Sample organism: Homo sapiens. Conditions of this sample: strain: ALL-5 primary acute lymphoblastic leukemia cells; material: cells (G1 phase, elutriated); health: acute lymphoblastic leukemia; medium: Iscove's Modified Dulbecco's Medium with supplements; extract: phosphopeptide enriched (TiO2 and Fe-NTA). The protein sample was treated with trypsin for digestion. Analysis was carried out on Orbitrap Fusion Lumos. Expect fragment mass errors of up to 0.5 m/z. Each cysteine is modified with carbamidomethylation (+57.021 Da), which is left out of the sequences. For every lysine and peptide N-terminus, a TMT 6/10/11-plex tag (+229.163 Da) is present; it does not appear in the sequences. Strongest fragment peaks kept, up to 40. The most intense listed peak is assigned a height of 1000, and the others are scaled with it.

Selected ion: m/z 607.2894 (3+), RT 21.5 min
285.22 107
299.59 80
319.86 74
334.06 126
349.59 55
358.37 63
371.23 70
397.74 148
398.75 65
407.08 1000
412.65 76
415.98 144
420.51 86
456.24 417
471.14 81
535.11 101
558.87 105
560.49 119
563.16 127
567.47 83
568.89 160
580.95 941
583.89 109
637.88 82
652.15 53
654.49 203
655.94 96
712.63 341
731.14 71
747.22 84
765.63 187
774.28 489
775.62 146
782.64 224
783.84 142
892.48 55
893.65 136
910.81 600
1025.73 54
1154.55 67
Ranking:
- S(ph)LREDQQSFTGSR 0.99
Modifications: phosphorylation on S1
Chemical formula: C69[13C]4H120N22[15N]O29P
Monoisotopic mass: 1818.8464 Da
Error: -0.0 ppm
Explained intensity: 53%
Bonds covered: 8 of 12
Protein match: Linker for activation of T-cells family member 2 (LAT2, Q9GZY6)
Location: 44-56
Protein's organism: Homo sapiens
Order not fixed by the main ion series: D5-Q6, T10-R13
Labelled peaks:
| m/z | ion |
|---|---|
| 334.06 | b3++ |
| 349.59 | b4-H3PO4++ |
| 407.08 | b5-H3PO4++ |
| 412.65 | b2-H3PO4 |
| 420.51 | y4 |
| 471.14 | b6-H3PO4++ |
| 535.11 | b7-H3PO4++ |
| 567.47 | y5 |
| 583.89 | b7++ |
| 652.15 | b9-H3PO4++ |
| 654.49 | y6 |
| 655.94 | y11++ |
| 712.63 | y12++ |
| 731.14 | b11-H3PO4++ |
| 765.63 | y7-NH3 |
| 782.64 | y7 |
| 783.84 | y7 iso1 |
| 893.65 | b5-NH3 or y8-NH3 |
| 910.81 | y8 or b5 |
| 1025.73 | y9 |
| 1154.55 | y10 |